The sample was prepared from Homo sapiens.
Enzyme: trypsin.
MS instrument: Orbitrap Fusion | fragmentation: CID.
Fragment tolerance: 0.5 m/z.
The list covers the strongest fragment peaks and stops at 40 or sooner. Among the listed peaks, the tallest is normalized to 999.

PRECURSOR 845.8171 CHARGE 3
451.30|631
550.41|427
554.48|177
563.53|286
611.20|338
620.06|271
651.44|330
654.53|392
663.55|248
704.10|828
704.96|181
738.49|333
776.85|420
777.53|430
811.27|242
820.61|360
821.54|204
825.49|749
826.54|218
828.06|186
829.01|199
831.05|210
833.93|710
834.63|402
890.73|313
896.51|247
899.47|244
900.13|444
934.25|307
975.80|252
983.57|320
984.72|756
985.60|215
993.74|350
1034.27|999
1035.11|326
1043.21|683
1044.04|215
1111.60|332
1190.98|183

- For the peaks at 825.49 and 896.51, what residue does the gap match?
  The peaks are 71.02 apart, matching alanine (A) with residue mass 71.04.

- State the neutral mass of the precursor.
  Taking the proton mass 1.00728 off the m/z and then multiplying by 3 gives 2534.429 Da.

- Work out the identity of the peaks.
  451.30 -> y1 | 550.41 -> y2 | 554.48 -> b7-H2O++ | 563.53 -> b7++ | 620.06 -> b8++ | 651.44 -> y3 | 663.55 -> b9++ | 738.49 -> y4 | 776.85 -> b11++ | 820.61 -> b12++ | 825.49 -> y5 | 826.54 -> y5 M+1 | 896.51 -> y6 | 899.47 -> b14++ | 983.57 -> y7 | 993.74 -> b16++ | 1043.21 -> b17++ | 1111.60 -> y8

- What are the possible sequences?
  1. [TMTpro]-IMPIQHTLSVQSASSTVK[TMTpro] (confidence 99%)

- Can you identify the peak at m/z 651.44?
  The peak at m/z 651.44 is y3: the last 3 residues (TVK), charge 1+.

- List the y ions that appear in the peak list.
  y1, y2, y3, y4, y5, y6, y7 and y8.

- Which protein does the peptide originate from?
  MAP7 domain-containing protein 3 (MAP7D3, Q8IWC1), residues 542 to 559.

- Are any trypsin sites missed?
  None present.